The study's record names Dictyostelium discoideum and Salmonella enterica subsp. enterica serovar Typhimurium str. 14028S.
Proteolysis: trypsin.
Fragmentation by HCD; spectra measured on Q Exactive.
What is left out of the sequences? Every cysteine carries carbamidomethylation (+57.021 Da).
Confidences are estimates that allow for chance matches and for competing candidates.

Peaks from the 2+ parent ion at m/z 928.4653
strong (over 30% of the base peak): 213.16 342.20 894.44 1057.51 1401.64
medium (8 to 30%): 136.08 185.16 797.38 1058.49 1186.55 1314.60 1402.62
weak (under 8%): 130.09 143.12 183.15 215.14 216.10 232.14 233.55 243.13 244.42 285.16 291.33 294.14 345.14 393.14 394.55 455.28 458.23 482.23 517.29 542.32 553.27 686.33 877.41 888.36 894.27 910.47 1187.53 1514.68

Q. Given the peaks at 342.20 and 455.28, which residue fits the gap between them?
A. Between the peaks lies a gap of 113.08, matching leucine or isoleucine (L/I), for which the residue mass is 113.08.

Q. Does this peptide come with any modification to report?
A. No, nothing to report.

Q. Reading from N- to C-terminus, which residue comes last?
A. The residue is arginine (R).

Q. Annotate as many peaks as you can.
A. y8 = 894.44; b3 = 342.20; b2 = 213.16; y9 = 1057.51; y12 = 1401.64; a2 = 185.16; y10 = 1186.55; immonium Y = 136.08; y11 = 1314.60; internal SQ = 216.10; internal SQE = 345.14; y8-NH3 = 877.41; internal EI = 243.13; y5 = 553.27; y4 = 482.23; b4 = 455.28; y2 = 232.14; internal EI-CO = 215.14

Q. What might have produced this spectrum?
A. IVEISQEYPPFASYGR, 99%

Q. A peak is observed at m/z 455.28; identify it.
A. Ion b4 is the peak at m/z 455.28: the first 4 residues (IVEI), charge 1+.